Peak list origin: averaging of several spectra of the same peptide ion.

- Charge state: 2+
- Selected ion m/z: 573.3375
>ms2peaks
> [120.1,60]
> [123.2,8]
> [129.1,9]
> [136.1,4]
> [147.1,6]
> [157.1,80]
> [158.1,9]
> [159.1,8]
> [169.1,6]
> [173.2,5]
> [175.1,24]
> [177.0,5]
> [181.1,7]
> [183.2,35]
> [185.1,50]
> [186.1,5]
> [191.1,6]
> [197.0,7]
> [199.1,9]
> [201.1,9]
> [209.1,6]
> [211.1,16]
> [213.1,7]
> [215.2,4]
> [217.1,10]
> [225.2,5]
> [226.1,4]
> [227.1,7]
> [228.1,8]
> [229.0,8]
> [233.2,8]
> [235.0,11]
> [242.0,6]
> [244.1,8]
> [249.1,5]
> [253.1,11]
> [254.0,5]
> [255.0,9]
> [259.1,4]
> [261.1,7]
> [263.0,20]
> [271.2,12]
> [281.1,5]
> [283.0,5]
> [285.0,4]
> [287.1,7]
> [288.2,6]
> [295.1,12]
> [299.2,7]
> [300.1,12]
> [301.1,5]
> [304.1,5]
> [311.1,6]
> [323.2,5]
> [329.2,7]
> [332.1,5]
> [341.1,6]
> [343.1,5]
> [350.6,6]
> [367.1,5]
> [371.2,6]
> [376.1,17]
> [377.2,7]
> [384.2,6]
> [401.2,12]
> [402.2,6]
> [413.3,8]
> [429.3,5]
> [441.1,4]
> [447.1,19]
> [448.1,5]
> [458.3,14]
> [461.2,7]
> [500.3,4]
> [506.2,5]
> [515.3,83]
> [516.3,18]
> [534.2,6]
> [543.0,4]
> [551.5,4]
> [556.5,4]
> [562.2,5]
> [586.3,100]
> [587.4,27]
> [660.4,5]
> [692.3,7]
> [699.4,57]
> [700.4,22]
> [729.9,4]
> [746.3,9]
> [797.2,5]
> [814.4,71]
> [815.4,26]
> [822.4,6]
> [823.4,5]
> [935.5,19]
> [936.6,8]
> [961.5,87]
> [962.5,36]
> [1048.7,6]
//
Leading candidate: ALFDLAGGLLR
Reliability: 0.99
Alternatives: nothing close
Elemental formula: C53H88N14O14
Theoretical neutral mass: 1144.6604 Da
Explained intensity: 59%
Bonds covered: 9 of 10
Peak identities: 120.1 is Imm-F, 157.1 is a2, 175.1 is y1, 185.1 is b2, 271.2 is y2-NH3, 288.2 is y2, 304.1 is a3, 332.1 is b3, 384.2 is y3-NH3, 401.2 is y3, 447.1 is b4, 448.1 is b4 iso1, 458.3 is y4, 515.3 is y5, 516.3 is y5 iso1, 586.3 is y6, 587.4 is y6 iso1, 699.4 is y7, 700.4 is y7 iso1, 814.4 is y8, 815.4 is y8 iso1, 961.5 is y9, 962.5 is y9 iso1

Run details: The sample was taken from Zea mays. Note that fragmentation was by HCD. The fragment scans are low resolution (about ±0.5 m/z).